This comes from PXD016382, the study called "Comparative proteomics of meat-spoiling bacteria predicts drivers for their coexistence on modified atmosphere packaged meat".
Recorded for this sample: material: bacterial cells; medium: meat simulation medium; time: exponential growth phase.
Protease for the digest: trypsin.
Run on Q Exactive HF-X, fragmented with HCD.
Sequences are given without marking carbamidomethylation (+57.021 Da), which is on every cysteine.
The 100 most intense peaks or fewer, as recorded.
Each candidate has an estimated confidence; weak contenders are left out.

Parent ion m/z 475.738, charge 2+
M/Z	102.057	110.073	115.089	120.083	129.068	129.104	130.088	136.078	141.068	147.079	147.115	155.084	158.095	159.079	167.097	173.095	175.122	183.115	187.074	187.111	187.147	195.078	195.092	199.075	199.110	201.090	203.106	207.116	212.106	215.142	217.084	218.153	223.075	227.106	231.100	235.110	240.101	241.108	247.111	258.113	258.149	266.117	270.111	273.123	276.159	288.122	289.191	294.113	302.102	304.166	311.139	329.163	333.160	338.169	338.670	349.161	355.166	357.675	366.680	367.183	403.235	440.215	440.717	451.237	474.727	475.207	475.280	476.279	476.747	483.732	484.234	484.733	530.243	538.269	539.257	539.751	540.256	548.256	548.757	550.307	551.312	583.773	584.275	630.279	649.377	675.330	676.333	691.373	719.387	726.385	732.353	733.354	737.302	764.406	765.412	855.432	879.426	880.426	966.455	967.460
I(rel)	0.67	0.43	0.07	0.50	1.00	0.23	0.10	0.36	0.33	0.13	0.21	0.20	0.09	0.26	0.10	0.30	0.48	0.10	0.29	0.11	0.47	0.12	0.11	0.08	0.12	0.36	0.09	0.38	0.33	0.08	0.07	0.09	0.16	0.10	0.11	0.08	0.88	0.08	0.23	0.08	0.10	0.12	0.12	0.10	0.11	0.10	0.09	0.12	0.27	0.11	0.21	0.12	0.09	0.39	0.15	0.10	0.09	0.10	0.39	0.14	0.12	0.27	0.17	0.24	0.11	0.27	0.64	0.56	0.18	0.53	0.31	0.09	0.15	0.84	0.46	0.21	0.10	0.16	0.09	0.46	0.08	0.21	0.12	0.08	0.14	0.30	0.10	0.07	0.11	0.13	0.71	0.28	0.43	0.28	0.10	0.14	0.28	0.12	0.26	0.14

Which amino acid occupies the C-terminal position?
The residue is arginine (R).

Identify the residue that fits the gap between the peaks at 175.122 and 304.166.
A residue mass of 129.043, that of glutamate (E), matches the observed gap of 129.044.

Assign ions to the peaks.
102.057 is Imm-E | 120.083 is Imm-F | 129.068 is b2 | 158.095 is y1-NH3 | 175.122 is y1 | 240.101 is b3-H2O | 258.113 is b3 | 304.166 is y2 | 879.426 is y7 | 880.426 is y7 iso1

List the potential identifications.
1. AGEIFEER 0.95
Likely interfering peptide: EQAESFGHSFER (3+), giving 451.237 is y3 | 538.269 is y4 | 675.330 is y5 | 732.353 is y6 | 966.455 is y8